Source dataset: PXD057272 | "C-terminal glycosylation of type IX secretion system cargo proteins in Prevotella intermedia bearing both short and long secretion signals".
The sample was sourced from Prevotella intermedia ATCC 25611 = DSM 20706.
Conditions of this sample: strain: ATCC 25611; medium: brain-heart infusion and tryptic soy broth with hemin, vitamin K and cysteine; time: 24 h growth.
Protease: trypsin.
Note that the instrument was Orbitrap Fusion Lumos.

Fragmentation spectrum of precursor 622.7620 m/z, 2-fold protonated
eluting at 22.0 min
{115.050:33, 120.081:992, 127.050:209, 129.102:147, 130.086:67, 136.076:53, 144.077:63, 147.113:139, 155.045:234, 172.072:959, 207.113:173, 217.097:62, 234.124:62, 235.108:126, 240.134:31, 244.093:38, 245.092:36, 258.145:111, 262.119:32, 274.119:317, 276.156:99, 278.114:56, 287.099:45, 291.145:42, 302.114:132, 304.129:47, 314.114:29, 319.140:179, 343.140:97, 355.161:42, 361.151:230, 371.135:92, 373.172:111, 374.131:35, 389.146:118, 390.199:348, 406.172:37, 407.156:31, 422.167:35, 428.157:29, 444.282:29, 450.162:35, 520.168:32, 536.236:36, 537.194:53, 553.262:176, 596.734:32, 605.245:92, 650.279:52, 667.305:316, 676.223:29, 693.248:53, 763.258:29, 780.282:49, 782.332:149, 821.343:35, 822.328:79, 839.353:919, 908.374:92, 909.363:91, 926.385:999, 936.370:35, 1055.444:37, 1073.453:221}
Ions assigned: 147.11 y1; 276.16 y2; 390.20 y3; 553.26 y4; 667.31 y5; 782.33 y6; 839.35 y7; 926.39 y8; 1073.45 y9; 172.07 b2; 319.14 b3; 406.17 b4; 129.10 y1-H2O; 130.09 y1-NH3; 258.15 y2-H2O; 373.17 y3-NH3; 536.24 y4-NH3; 650.28 y5-NH3; 821.34 y7-H2O; 822.33 y7-NH3; 908.37 y8-H2O; 909.36 y8-NH3; 1055.44 y9-H2O; 155.05 b2-NH3; 302.11 b3-NH3; 389.15 b4-NH3; 144.08 a2; 291.15 a3; 207.11 int(FS-CO); 217.10 int(FS-H2O); 234.12 int(NF-CO); 235.11 int(FS); 244.09 int(NE); 262.12 int(NF); 278.11 int(NY); 287.10 int(GDN); 374.13 int(SGDN); 407.16 int(YNE); 450.16 int(GDNY); 120.08 immonium F; 136.08 immonium Y
Hits:
1) GNFSGDNYNEK	confident, 99%
Modifications: none
Chemical formula: C52H73N15O21
Calculated mass: 1243.5105 Da
Precursor mass error: -0.9 ppm
Cleavages seen: 9 of 10
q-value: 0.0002